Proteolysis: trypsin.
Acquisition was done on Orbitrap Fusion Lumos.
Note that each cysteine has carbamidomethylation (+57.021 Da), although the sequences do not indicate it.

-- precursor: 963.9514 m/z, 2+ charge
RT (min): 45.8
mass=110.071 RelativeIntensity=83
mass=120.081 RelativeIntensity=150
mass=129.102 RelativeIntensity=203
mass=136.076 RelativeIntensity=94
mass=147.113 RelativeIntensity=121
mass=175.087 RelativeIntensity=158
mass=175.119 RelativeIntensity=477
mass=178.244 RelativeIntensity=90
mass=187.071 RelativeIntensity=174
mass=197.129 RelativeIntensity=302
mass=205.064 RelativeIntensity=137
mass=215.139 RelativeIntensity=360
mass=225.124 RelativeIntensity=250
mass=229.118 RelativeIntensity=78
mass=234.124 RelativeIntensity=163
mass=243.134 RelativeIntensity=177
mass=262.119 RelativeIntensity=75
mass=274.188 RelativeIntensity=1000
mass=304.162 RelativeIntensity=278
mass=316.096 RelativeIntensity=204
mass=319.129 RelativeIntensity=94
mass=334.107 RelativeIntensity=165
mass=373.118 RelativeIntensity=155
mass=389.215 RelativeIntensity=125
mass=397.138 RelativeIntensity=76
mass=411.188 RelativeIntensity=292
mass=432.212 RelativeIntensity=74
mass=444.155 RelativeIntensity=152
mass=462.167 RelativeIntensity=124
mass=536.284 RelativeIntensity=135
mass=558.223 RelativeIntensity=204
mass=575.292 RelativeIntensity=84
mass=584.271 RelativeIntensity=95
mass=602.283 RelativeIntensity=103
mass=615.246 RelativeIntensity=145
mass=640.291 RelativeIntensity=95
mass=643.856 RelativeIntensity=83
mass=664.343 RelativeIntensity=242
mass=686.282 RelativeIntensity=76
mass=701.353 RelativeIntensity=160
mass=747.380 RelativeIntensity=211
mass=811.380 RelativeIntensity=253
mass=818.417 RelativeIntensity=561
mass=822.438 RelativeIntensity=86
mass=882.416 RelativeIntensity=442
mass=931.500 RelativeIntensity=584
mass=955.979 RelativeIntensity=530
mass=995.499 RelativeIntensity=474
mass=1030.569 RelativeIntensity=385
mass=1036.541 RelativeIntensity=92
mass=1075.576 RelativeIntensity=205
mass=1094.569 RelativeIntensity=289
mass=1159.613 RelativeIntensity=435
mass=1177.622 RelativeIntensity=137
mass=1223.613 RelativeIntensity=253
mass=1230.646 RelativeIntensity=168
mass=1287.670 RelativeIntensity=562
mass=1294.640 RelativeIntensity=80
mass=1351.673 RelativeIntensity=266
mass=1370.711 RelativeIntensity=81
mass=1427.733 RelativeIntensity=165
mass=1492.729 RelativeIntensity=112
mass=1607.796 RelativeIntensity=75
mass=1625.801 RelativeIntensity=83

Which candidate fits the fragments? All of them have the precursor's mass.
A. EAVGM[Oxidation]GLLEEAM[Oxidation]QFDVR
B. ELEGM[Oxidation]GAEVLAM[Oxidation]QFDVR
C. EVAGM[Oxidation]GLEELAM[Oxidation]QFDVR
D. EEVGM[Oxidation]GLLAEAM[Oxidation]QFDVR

ELEGM[Oxidation]GAEVLAM[Oxidation]QFDVR, choice B.

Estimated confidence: 99%
Peak assignments: 120.081 is imm(F), 175.119 is y1, 187.071 is EG internal, 205.064 is GM[Oxidation] internal, 215.139 is a2, 225.124 is b2-18, 229.118 is EV internal, 243.134 is b2, 274.188 is y2, 316.096 is EGM[Oxidation]-18 internal, 334.107 is EGM[Oxidation] internal, 389.215 is y3, 411.188 is b4-18, 536.284 is y4, 558.223 is b5-18, 615.246 is b6-18, 640.291 is b7-64, 664.343 is y5, 686.282 is b7-18, 747.380 is y6-64, 811.380 is y6, 818.417 is y7-64, 882.416 is y7, 931.500 is y8-64, 995.499 is y8, 1030.569 is y9-64, 1094.569 is y9, 1159.613 is y10-64, 1223.613 is y10, 1230.646 is y11-64, 1287.670 is y12-64, 1294.640 is y11, 1351.673 is y12